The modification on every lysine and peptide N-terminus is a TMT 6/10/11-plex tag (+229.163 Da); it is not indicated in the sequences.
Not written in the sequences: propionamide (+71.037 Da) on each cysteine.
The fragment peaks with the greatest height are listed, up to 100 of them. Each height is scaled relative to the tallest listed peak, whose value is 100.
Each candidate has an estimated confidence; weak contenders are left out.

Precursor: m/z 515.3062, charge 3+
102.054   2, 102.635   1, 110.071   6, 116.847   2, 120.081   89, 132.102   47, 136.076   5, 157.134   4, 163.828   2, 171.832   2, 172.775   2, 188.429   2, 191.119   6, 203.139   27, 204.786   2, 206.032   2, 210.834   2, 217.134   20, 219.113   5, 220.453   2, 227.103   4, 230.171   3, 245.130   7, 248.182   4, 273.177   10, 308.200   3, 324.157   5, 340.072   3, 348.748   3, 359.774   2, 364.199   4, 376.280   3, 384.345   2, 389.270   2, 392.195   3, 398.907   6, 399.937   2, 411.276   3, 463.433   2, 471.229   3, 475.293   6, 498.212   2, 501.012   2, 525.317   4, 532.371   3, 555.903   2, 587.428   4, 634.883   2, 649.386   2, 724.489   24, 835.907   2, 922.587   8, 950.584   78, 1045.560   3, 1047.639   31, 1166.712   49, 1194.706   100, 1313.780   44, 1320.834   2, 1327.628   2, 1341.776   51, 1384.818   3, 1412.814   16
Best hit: KHPEPFFAL (prob. 0.99)
Precursor error: +0.2 ppm
Intensity explained: 86%
Organism: Mus musculus
Precursor neutral mass: 1542.897 Da
Specificity: one end was not made by the enzyme
Residues whose order the peaks leave open: none
Annotation:
1194.706,b6
120.081,F immonium
950.584,b4
1341.776,b7
1166.712,a6
132.102,y1
1313.780,a7
1047.639,b5
203.139,y2
724.489,b2
217.134,int PF-28
1412.814,b8
922.587,a4
245.130,int PF
110.071,H immonium
191.119,int FA-28
219.113,int FA
324.157,int PEP
227.103,int PE
587.428,b1
1384.818,a8
411.276,b3^2+
392.195,int PFF
230.171,cleaved tag
471.229,int PEPF
102.054,E immonium

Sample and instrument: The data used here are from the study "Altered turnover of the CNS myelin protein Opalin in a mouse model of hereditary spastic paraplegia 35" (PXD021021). Sample: Mus musculus. Sample conditions: material: brain myelin; mixed conditions: wild type and FA2H knockout at 6, 13 and 17 months. The digesting enzyme was trypsin. MS instrument: LTQ Orbitrap Velos. Fragments with a clear isotope pattern were recalculated as singly charged ions.